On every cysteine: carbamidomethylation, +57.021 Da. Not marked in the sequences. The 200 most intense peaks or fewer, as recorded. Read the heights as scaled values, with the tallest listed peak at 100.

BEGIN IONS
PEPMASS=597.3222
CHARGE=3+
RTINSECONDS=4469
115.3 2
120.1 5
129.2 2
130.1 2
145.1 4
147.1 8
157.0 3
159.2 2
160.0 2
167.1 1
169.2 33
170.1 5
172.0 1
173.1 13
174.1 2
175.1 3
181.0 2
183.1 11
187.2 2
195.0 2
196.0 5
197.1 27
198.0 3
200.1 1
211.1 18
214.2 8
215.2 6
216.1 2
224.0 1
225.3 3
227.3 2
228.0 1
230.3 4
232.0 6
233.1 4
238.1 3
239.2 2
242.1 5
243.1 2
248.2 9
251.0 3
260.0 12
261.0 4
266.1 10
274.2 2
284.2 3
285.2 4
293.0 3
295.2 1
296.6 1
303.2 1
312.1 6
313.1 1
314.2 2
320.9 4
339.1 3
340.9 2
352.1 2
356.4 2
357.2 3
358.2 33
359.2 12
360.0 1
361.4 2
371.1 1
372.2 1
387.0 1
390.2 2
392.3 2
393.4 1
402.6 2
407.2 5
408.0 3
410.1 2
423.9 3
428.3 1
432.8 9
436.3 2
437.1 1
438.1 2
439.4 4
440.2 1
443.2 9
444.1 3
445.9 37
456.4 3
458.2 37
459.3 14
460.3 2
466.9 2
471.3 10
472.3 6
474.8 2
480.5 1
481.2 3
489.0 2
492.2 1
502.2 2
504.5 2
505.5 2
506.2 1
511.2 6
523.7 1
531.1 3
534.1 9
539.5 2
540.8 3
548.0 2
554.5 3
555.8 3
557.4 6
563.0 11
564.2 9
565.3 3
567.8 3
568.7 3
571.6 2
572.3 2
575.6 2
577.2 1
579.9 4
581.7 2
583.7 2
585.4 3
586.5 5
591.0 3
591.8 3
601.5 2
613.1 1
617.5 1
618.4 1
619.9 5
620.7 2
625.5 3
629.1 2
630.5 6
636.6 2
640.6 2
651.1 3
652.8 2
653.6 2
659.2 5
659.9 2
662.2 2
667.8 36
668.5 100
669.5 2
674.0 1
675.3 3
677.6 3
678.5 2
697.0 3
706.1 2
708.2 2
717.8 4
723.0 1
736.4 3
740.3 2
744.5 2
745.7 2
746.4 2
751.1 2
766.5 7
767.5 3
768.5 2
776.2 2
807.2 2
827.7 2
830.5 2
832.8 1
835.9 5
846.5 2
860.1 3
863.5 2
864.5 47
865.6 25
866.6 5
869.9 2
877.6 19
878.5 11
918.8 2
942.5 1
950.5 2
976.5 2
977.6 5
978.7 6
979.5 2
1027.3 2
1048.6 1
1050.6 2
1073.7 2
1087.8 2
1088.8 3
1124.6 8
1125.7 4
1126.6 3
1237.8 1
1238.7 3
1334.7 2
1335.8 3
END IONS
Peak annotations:
m/z 120.1: imm. F
m/z 147.1: y1
m/z 173.1: b2
m/z 232.0: a3
m/z 242.1: b3-H2O
m/z 248.2: y2
m/z 260.0: b3
m/z 339.1: b4-H2O
m/z 357.2: b4
m/z 432.8: y8++
m/z 445.9: y12+++
m/z 458.2: y4
m/z 459.3: y4 isotope
m/z 534.1: y15-H2O+++
m/z 563.0: y10++
m/z 667.8: y12++
m/z 864.5: y8
m/z 865.6: y8 isotope
m/z 977.6: y9
m/z 1124.6: y10
m/z 1125.7: y10 isotope
What it could be: {"DGSPVPLFLPHGDPITK": "99%"}
Modifications: none
Formula: C83H128N20O24
Monoisotopic mass: 1788.9410 Da
Precursor error: +2.1 ppm
Neutral mass: 1788.945 Da

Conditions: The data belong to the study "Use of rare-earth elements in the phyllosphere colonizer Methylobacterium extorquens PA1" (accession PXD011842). In terms of species, the sample is from Methylorubrum extorquens PA1. Proteins were cut into peptides with trypsin. The fragmentation method was HCD, and the measurements were made on Orbitrap Fusion. Fragments were measured at unit resolution, so match them within 0.5 m/z.